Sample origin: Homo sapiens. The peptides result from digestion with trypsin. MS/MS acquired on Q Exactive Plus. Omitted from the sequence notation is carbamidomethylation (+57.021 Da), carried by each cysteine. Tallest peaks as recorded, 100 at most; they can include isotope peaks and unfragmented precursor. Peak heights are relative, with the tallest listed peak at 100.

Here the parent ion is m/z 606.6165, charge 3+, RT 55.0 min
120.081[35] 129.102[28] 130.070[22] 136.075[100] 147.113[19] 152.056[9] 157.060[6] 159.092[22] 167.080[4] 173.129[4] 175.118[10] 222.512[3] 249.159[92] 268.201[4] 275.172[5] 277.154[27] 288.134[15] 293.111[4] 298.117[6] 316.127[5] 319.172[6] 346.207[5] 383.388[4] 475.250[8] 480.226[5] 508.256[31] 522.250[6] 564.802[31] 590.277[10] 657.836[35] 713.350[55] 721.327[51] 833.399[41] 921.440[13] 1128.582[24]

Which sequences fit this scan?
LYEWIS(ph)IDKDEAGAK (almost certain)

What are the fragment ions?
y1-H2O 129.102, immonium Y 136.075, y1 147.113, immonium W 159.092, a2 249.159, y3 275.172, b2 277.154, internal EW-CO 288.134, internal YE 293.111, internal EW-H2O 298.117, internal EW 316.127, y4 346.207, y5 475.250, y10-H3PO4^2 508.256, y11-H3PO4^2 564.802, y6 590.277, y12-H3PO4^2 657.836, y8 833.399, y11-H3PO4 1128.582

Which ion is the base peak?
The signal at m/z 136.075 is annotated immonium Y: the immonium ion of tyrosine.

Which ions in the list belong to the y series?
y1, y3, y4, y5, y6 and y8.

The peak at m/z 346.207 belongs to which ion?
The peak at m/z 346.207 is y4: the last 4 residues (AGAK), charge 1+.